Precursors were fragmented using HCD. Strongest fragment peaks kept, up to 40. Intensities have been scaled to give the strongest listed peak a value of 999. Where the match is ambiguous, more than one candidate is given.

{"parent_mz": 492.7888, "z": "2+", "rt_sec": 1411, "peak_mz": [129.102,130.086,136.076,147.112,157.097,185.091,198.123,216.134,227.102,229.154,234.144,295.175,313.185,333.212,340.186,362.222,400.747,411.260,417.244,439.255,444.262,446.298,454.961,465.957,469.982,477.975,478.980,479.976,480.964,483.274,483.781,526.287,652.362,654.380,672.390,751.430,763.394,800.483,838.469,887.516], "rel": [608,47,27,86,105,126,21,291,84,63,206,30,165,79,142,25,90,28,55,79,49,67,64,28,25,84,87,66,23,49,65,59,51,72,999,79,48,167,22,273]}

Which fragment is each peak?
  129.102 y1-18
  130.086 y1-17
  147.112 y1
  157.097 a2
  185.091 b2
  216.134 y2-18
  227.102 int. PE
  234.144 y2
  295.175 b3-18
  313.185 b3
  333.212 y3
  340.186 int. PEI
  400.747 y7^2
  439.255 int. PEIV
  444.262 y8^2
  446.298 y4
  483.781 precursor-18^2
  526.287 int. PEIVS
  652.362 b6
  654.380 y6-18
  672.390 y6
  751.430 b7
  800.483 y7
  838.469 b8
  887.516 y8

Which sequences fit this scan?
PSKPEIVSK
Confidence: 0.99
Lower-ranked matches: none in contention

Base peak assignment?
At m/z 672.390: y6, corresponding to the last 6 residues (PEIVSK), charge 1+.

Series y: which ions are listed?
y1, y2, y3, y4, y6, y7 and y8.

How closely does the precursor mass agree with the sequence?
Calculation gives m/z 492.7898, hence an error of -2.1 ppm.

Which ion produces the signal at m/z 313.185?
m/z 313.185 = b3; the first 3 residues (PSK), charge 1+.